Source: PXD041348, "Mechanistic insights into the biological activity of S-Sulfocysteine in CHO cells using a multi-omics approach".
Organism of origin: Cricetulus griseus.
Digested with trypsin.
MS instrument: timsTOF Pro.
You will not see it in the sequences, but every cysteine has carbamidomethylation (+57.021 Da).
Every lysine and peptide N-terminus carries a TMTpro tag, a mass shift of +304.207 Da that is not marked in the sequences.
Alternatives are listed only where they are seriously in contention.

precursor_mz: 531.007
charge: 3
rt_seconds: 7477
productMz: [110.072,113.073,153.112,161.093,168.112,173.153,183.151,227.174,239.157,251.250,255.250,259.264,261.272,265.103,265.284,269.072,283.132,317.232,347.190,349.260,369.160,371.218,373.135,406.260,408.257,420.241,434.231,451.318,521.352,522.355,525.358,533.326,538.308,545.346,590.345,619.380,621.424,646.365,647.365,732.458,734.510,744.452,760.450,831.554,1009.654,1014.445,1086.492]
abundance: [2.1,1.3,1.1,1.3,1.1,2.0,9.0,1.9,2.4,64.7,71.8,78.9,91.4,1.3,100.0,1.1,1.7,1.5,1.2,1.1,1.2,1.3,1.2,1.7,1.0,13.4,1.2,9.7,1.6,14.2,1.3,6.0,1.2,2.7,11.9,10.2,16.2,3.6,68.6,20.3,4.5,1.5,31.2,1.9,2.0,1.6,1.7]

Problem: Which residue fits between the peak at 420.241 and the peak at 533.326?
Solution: The residue mass of leucine or isoleucine (L/I) is 113.084, which matches the gap of 113.085.

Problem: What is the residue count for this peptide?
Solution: Residues: 10.

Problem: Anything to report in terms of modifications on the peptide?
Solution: The answer is no.

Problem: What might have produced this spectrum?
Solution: DLGGLPIVAK (secure)

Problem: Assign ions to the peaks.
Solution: y1 451.32, y2 522.36, y3 621.42, y4 734.51, y5 831.55, b1 420.24, b2 533.33, b3 590.35, b4 647.37, b5 760.45, a5 732.46

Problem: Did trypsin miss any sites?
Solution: None were missed.

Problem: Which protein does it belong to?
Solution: Armadillo repeat-containing X-linked protein 3 (Armcx3, G3ID11), residues 161 to 170; number of other genes with the same peptide: 1.

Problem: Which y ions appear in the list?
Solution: y1, y2, y3, y4 and y5.